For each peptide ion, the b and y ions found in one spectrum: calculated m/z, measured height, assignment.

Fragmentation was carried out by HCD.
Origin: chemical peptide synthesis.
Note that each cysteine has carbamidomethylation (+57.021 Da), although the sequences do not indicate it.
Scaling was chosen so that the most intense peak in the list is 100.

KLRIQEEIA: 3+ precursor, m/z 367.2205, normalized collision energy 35
199.647 2 b3^2+
203.139 7 y2
256.189 9 b4^2+
320.219 30 b5^2+
384.740 89 b6^2+
449.261 100 b7^2+
505.803 3 b8^2+
639.430 20 b5
768.473 36 b6
897.515 61 b7

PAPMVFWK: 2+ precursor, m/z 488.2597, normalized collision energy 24
147.113 3 y1
169.097 50 b2
266.150 1 b3
333.192 4 y2
397.190 1 b4
404.215 81 y6^2+
439.733 4 y7^2+
480.261 5 y3
496.259 2 b5
579.329 6 y4
643.327 2 b6
710.369 5 y5
807.422 100 y6
829.407 1 b7
878.459 14 y7

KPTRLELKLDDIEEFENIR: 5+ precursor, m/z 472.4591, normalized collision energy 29
175.119 51 y1
226.155 2 b2
288.203 33 y2
339.682 5 y5^2+
402.246 100 y3
437.254 16 b11^3+
474.949 20 b12^3+
517.963 23 b13^3+
531.289 74 y4
560.977 26 b14^3+
597.864 6 b10^2+
655.377 26 b11^2+
678.357 12 y5
711.919 15 b12^2+
776.441 27 b13^2+
840.962 24 b14^2+

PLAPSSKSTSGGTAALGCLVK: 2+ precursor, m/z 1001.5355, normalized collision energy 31
147.113 6 y1
211.144 29 b2
246.181 8 y2
282.181 30 b3
359.265 7 y3
379.234 2 b4
466.266 5 b5
519.296 8 y4
553.298 4 b6
576.317 21 y5
621.820 3 b14^2+
657.338 8 b15^2+
681.393 10 b7
689.401 12 y6
713.880 4 b16^2+
725.390 4 y15^2+
760.439 9 y7
768.425 4 b8
768.906 6 y16^2+
812.422 3 y17^2+
831.476 8 y8
860.949 100 y18^2+
896.467 44 y19^2+
932.523 3 y9
953.009 5 y20^2+
956.505 4 b10
1046.566 16 y11
1133.598 13 y12
1234.646 14 y13
1242.632 5 b14
1313.670 5 b15
1321.678 34 y14
1426.754 5 b16
1449.773 4 y15
1536.805 6 y16
1623.837 4 y17
1720.890 10 y18